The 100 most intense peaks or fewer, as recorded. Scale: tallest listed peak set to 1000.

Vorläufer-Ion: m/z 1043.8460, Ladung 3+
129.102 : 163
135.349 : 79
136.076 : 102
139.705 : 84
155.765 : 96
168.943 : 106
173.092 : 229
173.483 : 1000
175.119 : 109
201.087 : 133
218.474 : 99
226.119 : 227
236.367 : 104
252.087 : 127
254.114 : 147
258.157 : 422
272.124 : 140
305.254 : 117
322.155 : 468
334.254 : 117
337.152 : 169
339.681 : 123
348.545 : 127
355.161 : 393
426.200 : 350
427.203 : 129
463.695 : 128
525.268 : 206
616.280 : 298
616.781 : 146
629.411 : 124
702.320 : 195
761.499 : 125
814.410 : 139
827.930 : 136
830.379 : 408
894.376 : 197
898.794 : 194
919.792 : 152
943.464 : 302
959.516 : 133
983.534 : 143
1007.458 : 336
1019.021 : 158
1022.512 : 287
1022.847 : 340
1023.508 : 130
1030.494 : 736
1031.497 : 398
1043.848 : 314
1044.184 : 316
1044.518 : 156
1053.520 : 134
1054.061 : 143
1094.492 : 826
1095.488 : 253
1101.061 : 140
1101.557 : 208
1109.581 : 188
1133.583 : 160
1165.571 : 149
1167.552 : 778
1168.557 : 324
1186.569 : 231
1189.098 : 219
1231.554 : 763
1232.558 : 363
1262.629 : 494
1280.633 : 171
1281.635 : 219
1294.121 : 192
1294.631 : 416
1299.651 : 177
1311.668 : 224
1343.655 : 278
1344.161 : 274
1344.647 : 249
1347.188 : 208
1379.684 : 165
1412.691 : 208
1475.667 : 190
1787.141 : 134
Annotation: y1 = 175.12 | y2 = 322.16 | y7 = 894.38 | y8 = 1007.46 | y9 = 1094.49 | y10 = 1231.55 | y10++ = 616.28 | y12 = 1475.67 | y18++ = 1101.06 | y19++ = 1165.57 | y21++ = 1294.12 | y22++ = 1343.66 | b2 = 201.09 | b3 = 272.12 | b11 = 1186.57 | b12 = 1299.65 | b15++ = 827.93 | b24++ = 1347.19 | y2-CH4SO = 258.16 | y6-CH4SO = 702.32 | y7-CH4SO = 830.38 | y8-CH4SO = 943.46 | y9-CH4SO = 1030.49 | y10-CH4SO = 1167.55 | y11-CH4SO = 1280.63 | y19-CH4SO++ = 1133.58 | y22-CH4SO++ = 1311.67 | b3-H2O = 254.11 | b4-H2O = 355.16 | b5-H2O = 426.20 | b6-H2O = 525.27 | b12-H2O = 1281.64 | b19-NH3++ = 1053.52 | b20-H2O++ = 1109.58 | a2 = 173.09 | p-CH4SO+++ = 1022.51 | p+++ = 1043.85 | b5-H2O isotope = 427.20 | y10++ isotope = 616.78 | p-CH4SO+++ isotope = 1022.85 | y9-CH4SO isotope = 1031.50 | p+++ isotope = 1044.18 | p+++ 2nd isotope = 1044.52 | y9 isotope = 1095.49 | y18++ isotope = 1101.56 | y10-CH4SO isotope = 1168.56 | y10 isotope = 1232.56 | y21++ isotope = 1294.63 | y22++ isotope = 1344.16
Possible peptides:
- EAATAVEQEKEILLEMIHSIQNSQDM(ox)R 0.99
Modifications: oxidation on M26 | Elemental formula: C130H217N37O48S2 | Precursor mass error: +1.4 ppm | Cleavages seen: 16 of 26 | Protein match: BAG family molecular chaperone regulator 2 (BAG2, O95816) | Organism: Homo sapiens

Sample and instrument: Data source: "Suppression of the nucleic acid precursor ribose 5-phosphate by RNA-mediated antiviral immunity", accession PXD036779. In terms of species, the sample is from Homo sapiens. GFP-Trap capture from RIPA lysates; TCEP/CAA reduction-alkylation, trypsin digestion; nanoLC on Acclaim PepMap C18 (50 cm), 98 min gradient; Orbitrap Fusion Tribrid, DDA; Byonic search for phosphosites. Recorded for this sample: strain: HEK293 (PKR suppressed); material: cells; time: 48 h after transfection; extract: GFP-Trap pull-down, tryptic digest. Protein cleavage by trypsin. The mass spectrometer was Orbitrap Fusion.